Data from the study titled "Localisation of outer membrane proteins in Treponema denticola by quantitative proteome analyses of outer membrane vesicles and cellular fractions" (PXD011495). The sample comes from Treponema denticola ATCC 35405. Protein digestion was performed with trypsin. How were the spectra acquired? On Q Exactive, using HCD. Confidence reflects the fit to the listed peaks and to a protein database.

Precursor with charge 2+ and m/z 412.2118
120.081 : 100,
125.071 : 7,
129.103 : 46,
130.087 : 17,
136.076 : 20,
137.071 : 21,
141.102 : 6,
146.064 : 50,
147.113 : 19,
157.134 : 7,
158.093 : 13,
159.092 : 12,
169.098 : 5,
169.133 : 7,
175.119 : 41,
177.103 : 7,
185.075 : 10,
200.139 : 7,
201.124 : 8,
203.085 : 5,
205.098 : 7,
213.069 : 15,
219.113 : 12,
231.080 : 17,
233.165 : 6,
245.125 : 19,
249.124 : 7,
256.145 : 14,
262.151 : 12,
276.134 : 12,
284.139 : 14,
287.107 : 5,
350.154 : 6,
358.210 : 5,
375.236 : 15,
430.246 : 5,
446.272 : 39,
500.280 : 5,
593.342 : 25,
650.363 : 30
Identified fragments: y1 +R at 175.119, y2 +S at 262.151, y3 +I at 375.236, y4 +A at 446.272, y5 +F at 593.342, y6 +G at 650.363, b2 +[Acetyl]-MG at 231.080, y1-NH3 at 158.093, y2-NH3 at 245.125, y3-NH3 at 358.210, b2-H2O at 213.069, a1 at 146.064, a2 at 203.085, a3 at 350.154, int(GF-CO) at 177.103, int(IS) at 201.124, int(GF) at 205.098, int(FA) at 219.113, int(GFA) at 276.134, Imm-F at 120.081
Rank 1: [Acetyl]-MGFAISR
Conf.: high
Precursor error: +3.9 ppm
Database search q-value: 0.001
Species: Treponema denticola
Neutral mass: 822.409 Da